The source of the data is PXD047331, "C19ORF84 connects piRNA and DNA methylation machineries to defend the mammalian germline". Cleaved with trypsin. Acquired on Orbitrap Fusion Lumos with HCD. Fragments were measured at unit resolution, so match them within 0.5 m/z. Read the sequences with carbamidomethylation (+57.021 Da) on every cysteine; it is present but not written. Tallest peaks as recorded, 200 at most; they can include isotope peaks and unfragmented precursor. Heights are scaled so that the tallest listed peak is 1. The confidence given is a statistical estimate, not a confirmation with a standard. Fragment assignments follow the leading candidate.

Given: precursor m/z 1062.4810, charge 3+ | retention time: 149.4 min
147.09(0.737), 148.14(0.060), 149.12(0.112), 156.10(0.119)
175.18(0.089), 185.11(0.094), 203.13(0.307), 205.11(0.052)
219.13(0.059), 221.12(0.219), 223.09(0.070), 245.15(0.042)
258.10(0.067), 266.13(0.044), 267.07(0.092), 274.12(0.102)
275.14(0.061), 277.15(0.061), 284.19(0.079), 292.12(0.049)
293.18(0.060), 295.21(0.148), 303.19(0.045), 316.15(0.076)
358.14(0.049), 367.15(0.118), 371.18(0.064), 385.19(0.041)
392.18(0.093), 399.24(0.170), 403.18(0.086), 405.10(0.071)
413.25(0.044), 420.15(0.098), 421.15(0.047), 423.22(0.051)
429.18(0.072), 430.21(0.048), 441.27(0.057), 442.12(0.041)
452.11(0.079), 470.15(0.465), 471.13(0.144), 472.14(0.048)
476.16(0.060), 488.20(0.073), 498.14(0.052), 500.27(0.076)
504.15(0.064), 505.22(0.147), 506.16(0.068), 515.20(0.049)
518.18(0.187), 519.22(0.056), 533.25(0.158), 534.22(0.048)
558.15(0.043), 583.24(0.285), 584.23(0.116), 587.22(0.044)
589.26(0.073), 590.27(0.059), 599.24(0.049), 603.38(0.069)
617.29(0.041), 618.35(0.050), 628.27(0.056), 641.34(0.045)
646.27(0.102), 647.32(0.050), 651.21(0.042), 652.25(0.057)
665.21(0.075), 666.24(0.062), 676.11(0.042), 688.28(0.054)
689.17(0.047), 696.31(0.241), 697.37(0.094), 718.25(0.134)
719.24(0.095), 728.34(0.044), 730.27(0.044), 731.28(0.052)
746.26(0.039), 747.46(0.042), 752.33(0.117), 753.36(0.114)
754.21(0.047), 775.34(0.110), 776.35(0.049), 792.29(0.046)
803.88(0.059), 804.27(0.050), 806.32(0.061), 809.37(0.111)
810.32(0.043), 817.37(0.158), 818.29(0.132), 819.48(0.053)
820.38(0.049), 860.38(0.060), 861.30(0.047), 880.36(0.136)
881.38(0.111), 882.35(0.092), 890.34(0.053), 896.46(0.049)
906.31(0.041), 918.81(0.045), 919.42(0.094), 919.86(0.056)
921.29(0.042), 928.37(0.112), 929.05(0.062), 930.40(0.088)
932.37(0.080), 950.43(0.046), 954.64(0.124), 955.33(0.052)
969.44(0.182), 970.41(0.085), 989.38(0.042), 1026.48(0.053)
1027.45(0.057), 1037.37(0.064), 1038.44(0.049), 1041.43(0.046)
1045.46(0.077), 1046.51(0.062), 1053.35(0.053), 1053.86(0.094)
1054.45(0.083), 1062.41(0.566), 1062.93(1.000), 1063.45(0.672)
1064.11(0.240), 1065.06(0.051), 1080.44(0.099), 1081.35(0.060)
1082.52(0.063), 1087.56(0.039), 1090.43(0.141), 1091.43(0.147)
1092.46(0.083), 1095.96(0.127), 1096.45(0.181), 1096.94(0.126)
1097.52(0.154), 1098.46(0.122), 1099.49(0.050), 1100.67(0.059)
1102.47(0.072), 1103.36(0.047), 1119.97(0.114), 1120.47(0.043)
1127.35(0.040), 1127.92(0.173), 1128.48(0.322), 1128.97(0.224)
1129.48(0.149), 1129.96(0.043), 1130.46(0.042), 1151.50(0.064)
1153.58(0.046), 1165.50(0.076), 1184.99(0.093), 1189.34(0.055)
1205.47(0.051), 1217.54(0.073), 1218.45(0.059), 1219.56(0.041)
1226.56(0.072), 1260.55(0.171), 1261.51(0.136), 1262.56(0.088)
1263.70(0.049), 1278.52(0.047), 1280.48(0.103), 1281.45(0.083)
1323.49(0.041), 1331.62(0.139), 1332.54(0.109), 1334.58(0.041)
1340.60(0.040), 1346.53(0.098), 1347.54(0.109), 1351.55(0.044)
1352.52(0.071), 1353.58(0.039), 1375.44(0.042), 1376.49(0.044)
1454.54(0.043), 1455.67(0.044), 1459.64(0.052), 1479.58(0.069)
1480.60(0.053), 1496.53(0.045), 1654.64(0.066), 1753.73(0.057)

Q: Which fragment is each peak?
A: y1+ +H (156.10); y2+ +Q (284.19); y3+ +D (399.24); y4+ +A (470.15); y5+ +I (583.24); y5++ (292.12); y6+ +L (696.31); y7+ +L (809.37); y8+ +C (969.44); y9+ +Q (1097.52); y10+ +Y (1260.55); y11+ +A (1331.62); b5+ (420.15); b6+ +I (533.25); b7+ +L (646.27); b8+ +E (775.34); b9+ +D (890.34); b10+ +F (1037.37); b11+ +N (1151.50); b12+ +E (1280.48); b13+ +A (1351.55); b14+ +Q (1479.58); b16+ +CN (1753.73); b17++ +T (928.37); y2-H2O+ (266.13); y4-H2O+ (452.11); y9-NH3+ (1080.44); b6-H2O+ (515.20); b7-H2O+ (628.27); b13-NH3+ (1334.58); a5+ (392.18); a6+ (505.22); a7+ (618.35); y2-NH3+ or b6++ (267.07); y4+ 13C (471.13); b6+ 13C (534.22); y5+ 13C (584.23); b7+ 13C (647.32); y6+ 13C (697.37); b8+ 13C (776.35); y7+ 13C (810.32); y8+ 13C (970.41); b10+ 13C (1038.44); y9-NH3+ 13C (1081.35); y9+ 13C (1098.46); y10+ 13C (1261.51); b12+ 13C (1281.45); y11+ 13C (1332.54); b14+ 13C (1480.60)

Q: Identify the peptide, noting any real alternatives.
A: AGAGYILEDFNEAQCNTAYQCLLIADQH
Posterior probability: 0.99

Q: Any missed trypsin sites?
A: No site was missed.

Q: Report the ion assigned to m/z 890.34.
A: Identity of m/z 890.34: b9+ - the first 9 residues (AGAGYILED), charge 1+.

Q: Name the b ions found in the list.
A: b5, b6, b7, b8, b9, b10, b11, b12, b13, b14, b16 and b17.

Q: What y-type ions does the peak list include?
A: y1, y2, y3, y4, y5, y6, y7, y8, y9, y10 and y11.